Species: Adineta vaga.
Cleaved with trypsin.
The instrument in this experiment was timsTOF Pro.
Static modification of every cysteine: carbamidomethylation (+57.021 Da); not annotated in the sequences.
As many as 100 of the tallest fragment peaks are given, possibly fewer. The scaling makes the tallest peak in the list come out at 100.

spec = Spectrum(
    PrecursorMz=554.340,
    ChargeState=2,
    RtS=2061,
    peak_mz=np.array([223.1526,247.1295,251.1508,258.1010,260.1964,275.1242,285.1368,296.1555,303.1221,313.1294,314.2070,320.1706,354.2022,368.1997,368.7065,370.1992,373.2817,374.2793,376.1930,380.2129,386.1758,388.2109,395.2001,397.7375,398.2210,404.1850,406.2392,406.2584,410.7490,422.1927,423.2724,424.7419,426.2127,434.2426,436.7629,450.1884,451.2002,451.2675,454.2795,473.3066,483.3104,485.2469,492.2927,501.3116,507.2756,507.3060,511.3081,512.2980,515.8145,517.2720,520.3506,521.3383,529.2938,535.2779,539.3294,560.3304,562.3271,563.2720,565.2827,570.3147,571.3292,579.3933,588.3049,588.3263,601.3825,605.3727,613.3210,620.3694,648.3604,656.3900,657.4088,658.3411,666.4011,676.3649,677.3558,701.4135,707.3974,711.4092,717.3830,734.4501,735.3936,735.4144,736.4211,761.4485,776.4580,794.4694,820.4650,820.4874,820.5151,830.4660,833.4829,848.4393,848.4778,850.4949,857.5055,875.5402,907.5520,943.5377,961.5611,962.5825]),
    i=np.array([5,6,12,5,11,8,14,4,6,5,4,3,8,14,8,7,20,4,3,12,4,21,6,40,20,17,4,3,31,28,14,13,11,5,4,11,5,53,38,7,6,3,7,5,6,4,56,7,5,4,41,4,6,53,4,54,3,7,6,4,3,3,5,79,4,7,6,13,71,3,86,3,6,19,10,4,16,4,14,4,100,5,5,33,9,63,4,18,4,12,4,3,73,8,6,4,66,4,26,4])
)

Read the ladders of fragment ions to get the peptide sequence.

The precursor at m/z 554.340, charge 2+, has a neutral mass of 1106.665 Da.

y ladder (C-terminus first), start = water + proton (19.018):
y2 260.1964: +241.1786 = a mass that would fit K + L/I
y3 373.2817: +113.0853 = L/I
y4 520.3506: +147.0689 = F
y5 657.4088: +137.0582 = H
y6 794.4694: +137.0606 = H
y7 907.5520: +113.0826 = L/I
From the last y ion to the whole peptide (MH+): 200.12 = a mass that would fit L/I + S, or T + V

Series: b; read from: N-terminus; start: a proton (1.007):
b ion 314.2070: +313.1997 = an unassigned stretch
b ion 451.2675: +137.0605 = H
b ion 588.3263: +137.0588 = H
b ion 735.3936: +147.0673 = F
b ion 848.4778: +113.0842 = L/I
b ion 961.5611: +113.0833 = L/I
Spacing between the final b ion and MH+ minus water: 128.10 = K

These steps get as far as (200.12 Da)LHHFLLK, leaving the gaps open. L is written for L/I.

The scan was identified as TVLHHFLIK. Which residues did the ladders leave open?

200.12 = TV (calculated 200.116)
The whole peptide comes to 1106.660 Da, against 1106.665 measured.

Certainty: 99%
Assignments: {"internal-HH-CO": 247.1295, "internal-LH": 251.1508, "y2": 260.1964, "internal-HH": 275.1242, "internal-HF": 285.1368, "b3": 314.2070, "b6²⁺": 368.1997, "y3": 373.2817, "internal-LHH": 388.2109, "y6²⁺": 397.7375, "internal-HFL": 398.2210, "internal-HHF": 422.1927, "a4": 423.2724, "b7²⁺": 424.7419, "b4": 451.2675, "y7²⁺": 454.2795, "y4": 520.3506, "internal-LHHF": 535.2779, "a5": 560.3304, "b5-H2O": 570.3147, "b5": 588.3263, "y5": 657.4088, "a6": 707.3974, "b6-H2O": 717.3830, "b6": 735.3936, "y6": 794.4694, "a7": 820.4874, "b7-H2O": 830.4660, "b7": 848.4778, "y7": 907.5520, "b8": 961.5611}